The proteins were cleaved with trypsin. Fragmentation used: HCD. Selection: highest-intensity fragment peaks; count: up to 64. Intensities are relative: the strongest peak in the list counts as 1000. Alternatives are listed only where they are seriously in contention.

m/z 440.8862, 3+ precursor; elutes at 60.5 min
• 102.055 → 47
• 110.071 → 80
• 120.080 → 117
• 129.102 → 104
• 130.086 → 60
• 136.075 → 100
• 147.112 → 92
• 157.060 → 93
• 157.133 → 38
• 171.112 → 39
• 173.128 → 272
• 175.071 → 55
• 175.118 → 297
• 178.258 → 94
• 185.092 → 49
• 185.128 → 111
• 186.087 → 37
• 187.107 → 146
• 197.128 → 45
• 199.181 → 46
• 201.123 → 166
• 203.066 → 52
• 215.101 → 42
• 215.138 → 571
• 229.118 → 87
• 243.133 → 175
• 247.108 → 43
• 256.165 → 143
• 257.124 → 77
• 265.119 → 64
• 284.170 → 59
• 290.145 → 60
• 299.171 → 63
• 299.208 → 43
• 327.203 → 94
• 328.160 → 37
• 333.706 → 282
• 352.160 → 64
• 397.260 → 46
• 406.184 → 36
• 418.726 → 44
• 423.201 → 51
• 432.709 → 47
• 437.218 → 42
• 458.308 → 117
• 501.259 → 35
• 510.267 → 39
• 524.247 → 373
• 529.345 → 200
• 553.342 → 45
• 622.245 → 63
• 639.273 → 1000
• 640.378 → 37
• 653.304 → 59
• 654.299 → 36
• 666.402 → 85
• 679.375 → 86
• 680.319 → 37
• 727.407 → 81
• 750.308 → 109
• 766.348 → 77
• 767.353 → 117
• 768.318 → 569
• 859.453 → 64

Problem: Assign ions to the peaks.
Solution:
147.112 → y1
284.170 → y2
397.260 → y3
553.342 → y5
640.378 → y6
727.407 → y7
510.267 → y9²⁺
203.066 → b2
768.318 → b7
129.102 → y1-H2O
130.086 → y1-NH3
437.218 → y8-NH3²⁺
501.259 → y9-H2O²⁺
750.308 → b7-H2O
175.071 → a2
102.055 → imm E
110.071 → imm H
136.075 → imm Y

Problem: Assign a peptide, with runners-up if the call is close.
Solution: SDVEYSSGVLHK
Confidence: 0.99
Could also be: none